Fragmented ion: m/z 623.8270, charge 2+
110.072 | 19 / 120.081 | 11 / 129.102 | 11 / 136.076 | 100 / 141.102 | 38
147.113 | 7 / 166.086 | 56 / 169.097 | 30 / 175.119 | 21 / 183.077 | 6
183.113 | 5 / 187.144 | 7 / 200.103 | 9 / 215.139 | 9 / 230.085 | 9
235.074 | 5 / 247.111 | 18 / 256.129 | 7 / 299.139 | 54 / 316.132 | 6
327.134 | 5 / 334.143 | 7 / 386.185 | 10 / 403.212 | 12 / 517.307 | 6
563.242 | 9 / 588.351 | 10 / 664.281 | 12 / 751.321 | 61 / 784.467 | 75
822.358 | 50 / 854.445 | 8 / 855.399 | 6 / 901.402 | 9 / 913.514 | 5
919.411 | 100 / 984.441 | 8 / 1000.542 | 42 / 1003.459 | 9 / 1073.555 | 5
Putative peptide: VM[Oxidation]SEPVAGVVSR
Confidence: 0.99
Molecular formula: C52H91N15O18S | Calculated monoisotopic mass: 1245.6387 Da | Error: +0.6 ppm | Cleavages seen: 6 of 11 | Cleavage: one end was not made by the enzyme
Assignments:
110.072 | 19 <?> / 120.081 | 11 <?> / 129.102 | 11 <?> / 136.076 | 100 <?> / 141.102 | 38 <?>
147.113 | 7 <?> / 166.086 | 56 <?> / 169.097 | 30 <?> / 175.119 | 21 <y1> / 183.077 | 6 <?>
183.113 | 5 <b2-CH4SO> / 187.144 | 7 <?> / 200.103 | 9 <?> / 215.139 | 9 <?> / 230.085 | 9 <?>
235.074 | 5 <?> / 247.111 | 18 <b2> / 256.129 | 7 <?> / 299.139 | 54 <?> / 316.132 | 6 <b3-H2O>
327.134 | 5 <?> / 334.143 | 7 <b3> / 386.185 | 10 <?> / 403.212 | 12 <?> / 517.307 | 6 <y5>
563.242 | 9 <?> / 588.351 | 10 <y6> / 664.281 | 12 <?> / 751.321 | 61 <?> / 784.467 | 75 <y8>
822.358 | 50 <?> / 854.445 | 8 <?> / 855.399 | 6 <?> / 901.402 | 9 <?> / 913.514 | 5 <y9>
919.411 | 100 <?> / 984.441 | 8 <?> / 1000.542 | 42 <y10> / 1003.459 | 9 <?> / 1073.555 | 5 <?>

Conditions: Species listed for the study: Spodoptera frugiperda and Trichoplusia ni. Experimental condition: strain: Sf21; material: cells; extract: tryptic peptides, high pH reversed-phase prefractionated; method: MaxQuant Andromeda peak list, HCD FTMS. Protease for the digest: trypsin. Peaks come from MaxQuant's processed lists, in which most multiply charged fragments are given as 1+.